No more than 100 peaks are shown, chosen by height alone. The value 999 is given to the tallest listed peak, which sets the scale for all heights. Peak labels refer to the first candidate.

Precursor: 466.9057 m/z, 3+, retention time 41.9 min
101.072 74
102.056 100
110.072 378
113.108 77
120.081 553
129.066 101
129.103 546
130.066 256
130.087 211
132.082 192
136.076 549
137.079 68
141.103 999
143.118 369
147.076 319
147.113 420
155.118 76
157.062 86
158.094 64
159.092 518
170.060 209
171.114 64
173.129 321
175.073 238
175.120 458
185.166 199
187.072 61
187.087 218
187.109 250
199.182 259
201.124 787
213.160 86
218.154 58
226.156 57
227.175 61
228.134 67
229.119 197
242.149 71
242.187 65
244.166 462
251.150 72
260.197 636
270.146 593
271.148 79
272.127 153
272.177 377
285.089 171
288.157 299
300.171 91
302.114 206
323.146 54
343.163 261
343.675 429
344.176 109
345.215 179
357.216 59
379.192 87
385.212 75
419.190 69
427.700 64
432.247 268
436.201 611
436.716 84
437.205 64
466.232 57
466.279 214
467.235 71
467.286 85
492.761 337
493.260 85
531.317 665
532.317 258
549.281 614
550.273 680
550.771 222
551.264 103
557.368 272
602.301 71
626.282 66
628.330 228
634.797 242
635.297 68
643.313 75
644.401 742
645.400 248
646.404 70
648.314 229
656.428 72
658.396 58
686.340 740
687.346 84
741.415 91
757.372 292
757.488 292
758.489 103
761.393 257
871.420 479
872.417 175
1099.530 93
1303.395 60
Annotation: y1 +R = 175.120 | y3 +TC(cam) = 436.201 | y4 +I = 549.281 | y5 +H = 686.340 | y5²⁺ = 343.675 | y6 +A = 757.372 | y6²⁺ = 379.192 | y7 +N = 871.420 | y8²⁺ +I = 492.761 | y9 +D = 1099.530 | y9²⁺ = 550.273 | y10²⁺ +W = 643.313 | b2 +LW = 300.171 | y1-NH3 = 158.094 | y7-NH3²⁺ = 427.700 | y10-NH3²⁺ = 634.797 | a2 = 272.177 | NAH internal = 323.146 | DIN internal = 343.163 | Imm-H = 110.072 | Imm-W = 159.092 | y5²⁺ isotope = 344.176 | y3 isotope = 437.205 | y8²⁺ isotope = 493.260 | y9²⁺ isotope = 550.771 | y10-NH3²⁺ isotope = 635.297 | y5 isotope = 687.346 | y7 isotope = 872.417
Assignment: LWDINAHITC(cam)R
Conf.: 99%
Elemental formula: C61H95N19O17S
Intensity explained: 33%
From protein: Polycomb group RING finger protein 3 (PCGF3, Q3KNV8)
Location: 8-18
Taxon: Homo sapiens
Precursor neutral mass: 1397.695 Da

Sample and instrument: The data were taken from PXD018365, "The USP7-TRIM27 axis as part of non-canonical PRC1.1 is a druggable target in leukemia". The sample analysed here came from Homo sapiens. Peptides were produced with trypsin as the protease. Setup: Q Exactive, HCD.